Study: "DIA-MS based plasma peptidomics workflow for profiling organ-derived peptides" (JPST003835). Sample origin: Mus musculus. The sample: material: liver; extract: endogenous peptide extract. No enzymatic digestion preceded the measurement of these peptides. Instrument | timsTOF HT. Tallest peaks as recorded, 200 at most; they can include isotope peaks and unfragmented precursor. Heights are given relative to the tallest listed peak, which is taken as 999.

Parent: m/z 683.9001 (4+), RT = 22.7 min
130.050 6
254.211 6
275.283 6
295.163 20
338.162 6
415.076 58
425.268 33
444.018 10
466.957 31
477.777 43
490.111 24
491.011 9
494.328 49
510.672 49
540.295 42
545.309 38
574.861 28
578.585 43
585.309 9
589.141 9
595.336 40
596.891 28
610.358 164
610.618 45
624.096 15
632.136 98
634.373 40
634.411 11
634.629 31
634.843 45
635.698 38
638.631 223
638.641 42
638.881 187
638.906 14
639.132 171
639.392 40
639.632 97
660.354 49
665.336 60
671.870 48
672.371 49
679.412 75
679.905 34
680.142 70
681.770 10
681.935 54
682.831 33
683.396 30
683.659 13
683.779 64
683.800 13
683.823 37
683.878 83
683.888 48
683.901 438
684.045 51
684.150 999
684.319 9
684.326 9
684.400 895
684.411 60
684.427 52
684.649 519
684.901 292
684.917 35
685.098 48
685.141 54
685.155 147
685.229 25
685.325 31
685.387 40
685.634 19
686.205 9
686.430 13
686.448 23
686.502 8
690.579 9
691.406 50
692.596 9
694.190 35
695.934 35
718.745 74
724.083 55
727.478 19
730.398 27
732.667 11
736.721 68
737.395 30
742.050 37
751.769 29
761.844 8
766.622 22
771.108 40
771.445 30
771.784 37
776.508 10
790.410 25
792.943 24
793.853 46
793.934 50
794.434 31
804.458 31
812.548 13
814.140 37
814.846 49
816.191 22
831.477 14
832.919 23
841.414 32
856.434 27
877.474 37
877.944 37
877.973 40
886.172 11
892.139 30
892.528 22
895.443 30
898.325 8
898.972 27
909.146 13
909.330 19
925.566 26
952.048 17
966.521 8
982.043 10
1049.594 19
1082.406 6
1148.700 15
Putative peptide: IPRRAPFDLFENKKKKNNIKLY, 60%
Measured neutral mass: 2731.571 Da
What each peak is: 295.163 (y2); 574.861 (y9++); 638.906 (y10++); 671.870 (b11++); 672.371 (b11++ iso1); 683.901 (parent++++); 684.150 (parent++++ iso1); 684.400 (parent++++ iso2); 684.649 (parent++++ iso3); 695.934 (y11++); 792.943 (b13++); 892.528 (y7); 1049.594 (b9-NH3); 1148.700 (y9)